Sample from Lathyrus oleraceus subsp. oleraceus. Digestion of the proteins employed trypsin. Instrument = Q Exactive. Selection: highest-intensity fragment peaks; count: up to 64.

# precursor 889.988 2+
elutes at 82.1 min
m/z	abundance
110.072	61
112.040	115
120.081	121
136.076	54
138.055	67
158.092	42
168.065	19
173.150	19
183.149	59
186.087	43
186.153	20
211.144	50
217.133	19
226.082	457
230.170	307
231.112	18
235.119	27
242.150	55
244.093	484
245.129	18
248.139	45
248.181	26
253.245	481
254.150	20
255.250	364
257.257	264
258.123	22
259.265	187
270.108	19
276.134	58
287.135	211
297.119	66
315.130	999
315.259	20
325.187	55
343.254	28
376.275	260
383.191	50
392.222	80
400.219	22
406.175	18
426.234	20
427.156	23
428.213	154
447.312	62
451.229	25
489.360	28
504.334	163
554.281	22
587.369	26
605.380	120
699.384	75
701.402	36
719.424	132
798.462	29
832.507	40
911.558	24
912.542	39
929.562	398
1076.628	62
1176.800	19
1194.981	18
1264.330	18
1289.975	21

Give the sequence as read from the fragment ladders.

Precursor: m/z 889.988; charge: 2+; neutral mass: 1777.961 Da.

y series from the C-terminal end, starting value H2O + H+ (19.018):
y1 376.275: +357.257 = K(+229.16)
y2 447.312: +71.037 = A
y3 504.334: +57.022 = G
y4 605.380: +101.046 = T
y5 719.424: +114.044 = N
y6 832.507: +113.083 = L/I
y7 929.562: +97.055 = P
y8 1076.628: +147.066 = F
Last y ion to whole peptide (MH+): 702.34 = a gap of unknown composition

b-ion ladder, read starting at the N-terminus, from a single proton (1.007):
b2 244.093: +243.086 = a gap, perhaps D + Q, or E + N, or G + W
b3 315.130: +71.037 = A
b4 428.213: +113.083 = L/I

Across the two ladders, b 428.213 to the complement of y 1076.628: 275.14 = a gap, perhaps F + Q

Putting the steps together: [gap 243.086]AL[gap 275.14]FPLNTGAK(tmt). This is not a full sequence. Leu and Ile weigh the same, so both are written L.

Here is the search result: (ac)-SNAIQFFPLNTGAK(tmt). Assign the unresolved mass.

243.086 Da is (ac)-SN, whose residues add up to 243.086.
275.14 Da is QF, whose residues add up to 275.127.
Total: 1777.957 Da calculated, 1777.961 Da from the precursor.

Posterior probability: 0.99
Ions assigned: 315.130 b3 | 244.093 b2 | 226.082 b2-18 | 929.562 y7 | 230.170 tag ion | 376.275 y1 | 287.135 a3 | 504.334 y3 | 428.213 b4 | 719.424 y5 | 120.081 imm F | 605.380 y4 | 297.119 b3-18 | 447.312 y2 | 1076.628 y8 | 183.149 PL-28 internal | 276.134 QF internal | 242.150 IQ internal | 325.187 PLN internal | 211.144 PL internal | 248.139 QF-28 internal | 186.087 NA internal | 158.092 NA-28 internal | 832.507 y6 | 912.542 y7-17 | 587.369 y4-18 | 911.558 y7-18 | 400.219 a4 | 426.234 PLNT internal | 217.133 FP-28 internal | 245.129 FP internal